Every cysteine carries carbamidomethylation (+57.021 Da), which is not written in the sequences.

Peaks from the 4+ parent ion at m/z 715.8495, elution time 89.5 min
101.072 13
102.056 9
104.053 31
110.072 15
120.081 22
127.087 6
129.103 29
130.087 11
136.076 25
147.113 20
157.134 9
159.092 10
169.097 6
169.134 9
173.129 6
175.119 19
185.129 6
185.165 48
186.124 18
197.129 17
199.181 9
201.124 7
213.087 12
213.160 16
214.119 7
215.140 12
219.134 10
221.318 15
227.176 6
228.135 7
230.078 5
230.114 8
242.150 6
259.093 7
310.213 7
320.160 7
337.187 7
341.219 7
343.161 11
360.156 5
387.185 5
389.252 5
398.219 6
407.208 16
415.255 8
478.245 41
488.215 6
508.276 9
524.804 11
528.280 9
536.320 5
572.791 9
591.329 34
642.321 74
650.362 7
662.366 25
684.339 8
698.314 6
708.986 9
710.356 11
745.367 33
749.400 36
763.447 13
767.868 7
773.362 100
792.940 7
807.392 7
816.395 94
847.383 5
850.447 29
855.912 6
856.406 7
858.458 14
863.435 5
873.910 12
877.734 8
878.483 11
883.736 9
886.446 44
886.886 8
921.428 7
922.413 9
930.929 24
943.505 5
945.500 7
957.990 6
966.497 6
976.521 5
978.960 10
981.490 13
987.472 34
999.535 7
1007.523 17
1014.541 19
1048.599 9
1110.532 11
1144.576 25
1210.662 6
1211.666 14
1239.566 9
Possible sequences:
1. REIENMILNDPDFQHEDLNFLTR via the M+1 peak, 0.90
PTMs: none
Formula: C124H191N35O41S
Bond coverage: 16 of 22
Protein's organism: Homo sapiens
Measured neutral mass: 2859.369 Da (M+1 peak)
Fragment assignments:
y1: 175.12
y3: 389.25
y4: 536.32
y5: 650.36
y6: 763.45
y8: 1007.52
y9: 1144.58
y9++: 572.79
y11++: 710.36
y12++: 767.87
y13++: 816.40
y14++: 873.91
y15++: 930.93
y16++: 987.47
b4: 528.28
b5: 642.32
b6: 773.36
b6++: 387.19
b7: 886.45
b8: 999.54
y3-H2O++: 186.12
y13-H2O++: 807.39
y15-NH3++: 922.41
y16-NH3++: 978.96
a6: 745.37
internal LT-H2O: 197.13
internal IL-CO: 199.18
internal DP: 213.09
internal LT: 215.14
internal IL: 227.18
internal LN: 228.14
internal ND: 230.08
internal ILN: 341.22
internal LND: 343.16
internal PDF: 360.16
internal IENM: 488.22
imm Q: 101.07
imm E: 102.06
imm M: 104.05
imm H: 110.07
imm F: 120.08

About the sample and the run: Source species: Homo sapiens. Protein digestion was performed with trypsin. Fragmented by HCD.